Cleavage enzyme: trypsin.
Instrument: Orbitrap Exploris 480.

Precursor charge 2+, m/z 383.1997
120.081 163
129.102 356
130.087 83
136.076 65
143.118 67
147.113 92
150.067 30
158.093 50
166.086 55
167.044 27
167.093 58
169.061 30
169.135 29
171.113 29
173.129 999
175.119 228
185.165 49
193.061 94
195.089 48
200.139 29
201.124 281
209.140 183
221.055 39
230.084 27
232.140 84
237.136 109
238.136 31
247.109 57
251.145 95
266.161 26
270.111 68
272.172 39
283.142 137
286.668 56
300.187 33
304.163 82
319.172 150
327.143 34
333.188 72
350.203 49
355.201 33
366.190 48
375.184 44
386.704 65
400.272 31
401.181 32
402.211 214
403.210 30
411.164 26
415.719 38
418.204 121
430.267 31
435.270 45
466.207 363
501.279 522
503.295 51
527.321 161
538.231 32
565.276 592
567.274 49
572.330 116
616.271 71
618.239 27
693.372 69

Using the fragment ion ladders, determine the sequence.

The precursor m/z of 383.1997 at charge 2+ translates to a neutral mass of 764.385 Da.

y ladder (C-terminus first), start = water + proton (19.018):
y1 175.119: +156.101 = R
y2 232.140: +57.021 = G
y3 319.172: +87.032 = S
y4 466.207: +147.035 = M(+15.99)
y5 565.276: +99.069 = V
Whole peptide (MH+) minus the last y ion: 200.12 = a gap, perhaps L/I + S, or T + V

Reading, N- to C-terminus: [200.12 Da]VM(+15.99)SGR (unresolved stretches are given as masses).

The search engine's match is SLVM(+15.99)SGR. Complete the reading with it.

SL accounts for the 200.12 gap (calc. 200.116).
The whole peptide comes to 764.385 Da, against 764.385 measured.

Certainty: high
What each peak is: 173.13: a2, 565.28: y5, 501.28: y5-CH4SO, 466.21: y4, 201.12: b2, 175.12: y1, 402.21: y4-CH4SO, 319.17: y3, 283.14: y5++, 232.14: y2, 247.11: internal VM(+15.99), 158.09: y1-NH3